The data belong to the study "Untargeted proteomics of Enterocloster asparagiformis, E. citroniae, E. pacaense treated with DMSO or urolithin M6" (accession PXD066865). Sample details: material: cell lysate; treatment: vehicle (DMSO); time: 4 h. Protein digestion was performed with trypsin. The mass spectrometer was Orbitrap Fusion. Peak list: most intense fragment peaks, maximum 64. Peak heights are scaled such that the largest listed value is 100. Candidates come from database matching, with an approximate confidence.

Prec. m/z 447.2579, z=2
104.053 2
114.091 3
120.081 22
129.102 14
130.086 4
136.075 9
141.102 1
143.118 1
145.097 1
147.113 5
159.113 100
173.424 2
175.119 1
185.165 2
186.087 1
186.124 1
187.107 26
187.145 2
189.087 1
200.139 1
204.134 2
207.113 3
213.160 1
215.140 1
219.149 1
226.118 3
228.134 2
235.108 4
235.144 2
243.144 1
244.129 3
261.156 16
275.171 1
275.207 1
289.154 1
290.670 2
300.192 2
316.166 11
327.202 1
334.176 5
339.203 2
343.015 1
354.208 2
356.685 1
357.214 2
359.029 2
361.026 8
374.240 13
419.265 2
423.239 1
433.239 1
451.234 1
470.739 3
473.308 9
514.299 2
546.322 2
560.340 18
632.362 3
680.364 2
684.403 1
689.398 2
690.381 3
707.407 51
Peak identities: y1 147.11; y2 261.16; y3 374.24; y4 473.31; y5 560.34; y6 707.41; y6^2+ 354.21; b2 187.11; b3 334.18; y1-H2O 129.10; y1-NH3 130.09; y2-H2O 243.14; y2-NH3 244.13; y3-NH3 357.21; y6-H2O 689.40; y6-NH3 690.38; b3-H2O 316.17; a2 159.11; internal VL-CO 185.17; internal LN-CO 200.14; internal FS-CO 207.11; internal VL 213.16; internal LN 228.13; internal FS 235.11; internal SVL 300.19; internal VLN 327.20; immonium F 120.08
Interpretation: SVFSVLNK
Assignment confidence: 99%
Not ruled out: n/a
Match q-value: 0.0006 | Source protein: Putative indolepyruvate ferredoxin oxidoreductase, alpha subunit (CLOSTASPAR_05071, C0D724) | Taxon: [Clostridium] asparagiforme | Neutral mass: 892.501 Da | Residues whose order the peaks leave open: S1-V2